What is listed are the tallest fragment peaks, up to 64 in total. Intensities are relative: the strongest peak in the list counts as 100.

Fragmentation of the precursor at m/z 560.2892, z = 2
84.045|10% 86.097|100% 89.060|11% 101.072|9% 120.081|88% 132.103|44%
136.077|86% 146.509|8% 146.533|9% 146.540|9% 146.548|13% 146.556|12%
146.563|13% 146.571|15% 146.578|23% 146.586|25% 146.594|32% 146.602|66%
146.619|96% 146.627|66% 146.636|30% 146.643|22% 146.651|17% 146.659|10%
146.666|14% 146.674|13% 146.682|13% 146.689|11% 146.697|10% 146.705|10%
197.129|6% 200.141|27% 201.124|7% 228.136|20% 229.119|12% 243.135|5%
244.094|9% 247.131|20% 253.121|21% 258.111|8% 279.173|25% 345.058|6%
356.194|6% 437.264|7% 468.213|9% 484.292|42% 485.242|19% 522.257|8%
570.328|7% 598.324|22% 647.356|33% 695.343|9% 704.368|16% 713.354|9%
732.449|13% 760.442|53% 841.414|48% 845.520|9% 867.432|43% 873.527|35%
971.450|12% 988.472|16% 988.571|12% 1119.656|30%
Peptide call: NLQELDQFL
Confidence: very strong, 99%
Calculated monoisotopic mass: 1118.5608 Da
Mass error: +2.7 ppm
Backbone bonds with an ion: 7 of 8
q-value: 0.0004
Protein's organism: Homo sapiens
Observed mass: 1118.564 Da
Fragment ions: {"y1": 132.103, "y2": 279.173, "y4": 522.257, "b2": 228.136, "b3": 356.194, "b4": 485.242, "b5": 598.324, "b6": 713.354, "b7": 841.414, "b8": 988.472, "b4-NH3": 468.213, "b6-H2O": 695.343, "b8-NH3": 971.450, "a2": 200.141, "a5": 570.328, "immonium E-H2O": 84.045, "immonium L/I": 86.097, "immonium Q": 101.072, "immonium F": 120.081}

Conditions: Species: Homo sapiens. Experimental condition: run type: fraction series; strain: SK-N-MC expressing HLA-A*02:01; material: cells; health: Ewing sarcoma; treatment: untreated; extract: HLA class I peptides (bb7.2 immunoprecipitation); fraction: 6. The peptides were analyzed without enzymatic digestion. The peptides were measured on Orbitrap Fusion.